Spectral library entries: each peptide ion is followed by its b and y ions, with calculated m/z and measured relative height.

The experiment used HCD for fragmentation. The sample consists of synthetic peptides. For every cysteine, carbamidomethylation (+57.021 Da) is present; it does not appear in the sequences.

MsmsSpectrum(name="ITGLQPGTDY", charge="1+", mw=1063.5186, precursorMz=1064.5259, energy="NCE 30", msms={182.081: (3, "y1"), 215.139: (6, "b2"), 272.160: (12, "b3"), 297.108: (5, "y2"), 385.245: (6, "b4"), 398.156: (3, "y3"), 455.177: (4, "y4"), 513.303: (6, "b5"), 552.230: (100, "y5"), 680.289: (1, "y6"), 883.452: (1, "b9")})

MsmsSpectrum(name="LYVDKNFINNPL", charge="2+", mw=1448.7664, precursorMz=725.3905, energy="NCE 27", msms={229.155: (100, "y2"), 277.155: (22, "b2"), 343.198: (11, "y3"), 376.223: (3, "b3"), 457.241: (4, "y4"), 491.250: (2, "b4"), 554.295: (3, "b9(2+)"), 570.325: (1, "y5"), 611.317: (6, "b10(2+)"), 619.345: (2, "b5"), 659.843: (2, "b11(2+)"), 717.393: (6, "y6"), 733.388: (4, "b6"), 831.436: (3, "y7"), 880.456: (7, "b7"), 959.531: (2, "y8"), 993.540: (9, "b8"), 1074.558: (7, "y9"), 1107.583: (8, "b9"), 1173.626: (11, "y10"), 1221.626: (18, "b10")})

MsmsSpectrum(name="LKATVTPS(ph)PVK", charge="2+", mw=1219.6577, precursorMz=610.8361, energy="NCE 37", msms={147.113: (100, "y1"), 242.186: (93, "b2"), 246.181: (18, "y2"), 313.223: (45, "b3"), 414.271: (18, "b4"), 607.285: (84, "y5"), 708.333: (41, "y6"), 908.449: (44, "y8"), 979.486: (83, "y9")})